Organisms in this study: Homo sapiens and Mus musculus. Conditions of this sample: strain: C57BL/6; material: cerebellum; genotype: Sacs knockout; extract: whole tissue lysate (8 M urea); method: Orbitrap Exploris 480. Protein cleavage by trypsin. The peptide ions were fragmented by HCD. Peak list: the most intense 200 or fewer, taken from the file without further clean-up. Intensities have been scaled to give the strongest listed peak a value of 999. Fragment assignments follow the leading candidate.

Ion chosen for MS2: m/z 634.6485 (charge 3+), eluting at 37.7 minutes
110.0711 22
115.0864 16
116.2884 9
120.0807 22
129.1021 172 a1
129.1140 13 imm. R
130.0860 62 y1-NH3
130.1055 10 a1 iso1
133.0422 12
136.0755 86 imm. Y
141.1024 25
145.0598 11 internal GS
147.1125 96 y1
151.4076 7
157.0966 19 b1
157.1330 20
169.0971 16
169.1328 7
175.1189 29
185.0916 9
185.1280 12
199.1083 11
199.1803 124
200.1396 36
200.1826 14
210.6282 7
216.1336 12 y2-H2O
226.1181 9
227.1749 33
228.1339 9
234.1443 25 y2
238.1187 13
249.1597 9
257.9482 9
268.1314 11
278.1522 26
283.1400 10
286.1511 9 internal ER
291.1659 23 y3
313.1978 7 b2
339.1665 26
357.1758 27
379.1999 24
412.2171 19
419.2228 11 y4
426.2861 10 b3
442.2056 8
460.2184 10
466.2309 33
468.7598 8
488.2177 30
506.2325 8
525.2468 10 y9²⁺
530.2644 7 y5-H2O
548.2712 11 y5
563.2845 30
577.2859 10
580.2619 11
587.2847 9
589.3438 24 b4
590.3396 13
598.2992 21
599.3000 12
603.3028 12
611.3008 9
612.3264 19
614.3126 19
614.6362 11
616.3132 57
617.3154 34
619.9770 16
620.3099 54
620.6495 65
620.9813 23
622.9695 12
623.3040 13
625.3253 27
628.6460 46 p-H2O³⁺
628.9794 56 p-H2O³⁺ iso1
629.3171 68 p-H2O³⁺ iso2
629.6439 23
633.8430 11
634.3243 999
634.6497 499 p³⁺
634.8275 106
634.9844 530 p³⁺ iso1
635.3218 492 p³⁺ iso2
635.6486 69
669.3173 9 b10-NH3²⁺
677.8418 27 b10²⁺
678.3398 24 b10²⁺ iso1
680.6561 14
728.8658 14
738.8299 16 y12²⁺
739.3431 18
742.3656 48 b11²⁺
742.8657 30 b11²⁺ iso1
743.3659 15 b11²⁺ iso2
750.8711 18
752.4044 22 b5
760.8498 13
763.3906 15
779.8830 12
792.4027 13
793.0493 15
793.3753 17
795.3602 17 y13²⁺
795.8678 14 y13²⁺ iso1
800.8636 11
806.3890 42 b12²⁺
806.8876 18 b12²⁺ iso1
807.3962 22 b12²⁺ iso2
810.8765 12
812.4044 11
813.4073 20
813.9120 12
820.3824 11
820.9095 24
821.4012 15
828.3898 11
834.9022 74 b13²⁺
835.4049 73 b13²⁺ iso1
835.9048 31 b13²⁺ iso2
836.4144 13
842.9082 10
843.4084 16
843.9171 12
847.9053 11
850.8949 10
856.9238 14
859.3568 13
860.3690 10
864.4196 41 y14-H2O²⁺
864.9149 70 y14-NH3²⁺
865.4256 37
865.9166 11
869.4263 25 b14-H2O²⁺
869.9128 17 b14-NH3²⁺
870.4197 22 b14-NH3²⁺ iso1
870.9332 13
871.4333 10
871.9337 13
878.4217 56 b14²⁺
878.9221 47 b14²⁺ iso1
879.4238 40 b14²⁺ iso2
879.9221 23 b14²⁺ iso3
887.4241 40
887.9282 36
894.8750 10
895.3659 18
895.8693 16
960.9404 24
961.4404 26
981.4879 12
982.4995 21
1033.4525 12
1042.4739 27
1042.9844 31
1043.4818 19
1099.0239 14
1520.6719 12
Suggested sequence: (carb)-LRIYYTTERDEQGSK [0.80]; alternatively something else [0.20]